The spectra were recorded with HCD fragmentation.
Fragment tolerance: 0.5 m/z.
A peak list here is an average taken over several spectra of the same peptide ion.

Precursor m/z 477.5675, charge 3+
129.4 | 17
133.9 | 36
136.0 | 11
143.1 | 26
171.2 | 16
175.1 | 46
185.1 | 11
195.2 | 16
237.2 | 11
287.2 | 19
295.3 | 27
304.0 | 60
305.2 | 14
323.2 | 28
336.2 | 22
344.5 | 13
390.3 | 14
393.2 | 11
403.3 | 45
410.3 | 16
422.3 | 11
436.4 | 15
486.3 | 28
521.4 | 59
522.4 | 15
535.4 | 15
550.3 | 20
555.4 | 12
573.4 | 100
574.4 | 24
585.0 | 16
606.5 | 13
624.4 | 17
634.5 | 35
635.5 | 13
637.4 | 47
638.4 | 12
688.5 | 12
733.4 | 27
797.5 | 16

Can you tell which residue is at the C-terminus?
Arginine (R).

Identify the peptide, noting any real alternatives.
VVHGQLC(cam)SM(ox)VER (0.99)

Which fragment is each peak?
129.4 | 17 [none]
133.9 | 36 [none]
136.0 | 11 [none]
143.1 | 26 [none]
171.2 | 16 [a2]
175.1 | 46 [y1]
185.1 | 11 [none]
195.2 | 16 [none]
237.2 | 11 [none]
287.2 | 19 [y2-NH3]
295.3 | 27 [none]
304.0 | 60 [none]
305.2 | 14 [none]
323.2 | 28 [none]
336.2 | 22 [b3]
344.5 | 13 [none]
390.3 | 14 [y6-H2O²⁺]
393.2 | 11 [b4]
403.3 | 45 [y3]
410.3 | 16 [none]
422.3 | 11 [none]
436.4 | 15 [none]
486.3 | 28 [none]
521.4 | 59 [b5]
522.4 | 15 [b5 iso1]
535.4 | 15 [none]
550.3 | 20 [y4]
555.4 | 12 [b10-H2O²⁺]
573.4 | 100 [none]
574.4 | 24 [none]
585.0 | 16 [none]
606.5 | 13 [none]
624.4 | 17 [none]
634.5 | 35 [b6]
635.5 | 13 [b6 iso1]
637.4 | 47 [y5]
638.4 | 12 [y5 iso1]
688.5 | 12 [none]
733.4 | 27 [none]
797.5 | 16 [y6]

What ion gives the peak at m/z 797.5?
m/z 797.5 is labelled y6, which refers to the last 6 residues (CSMVER), charge 1+.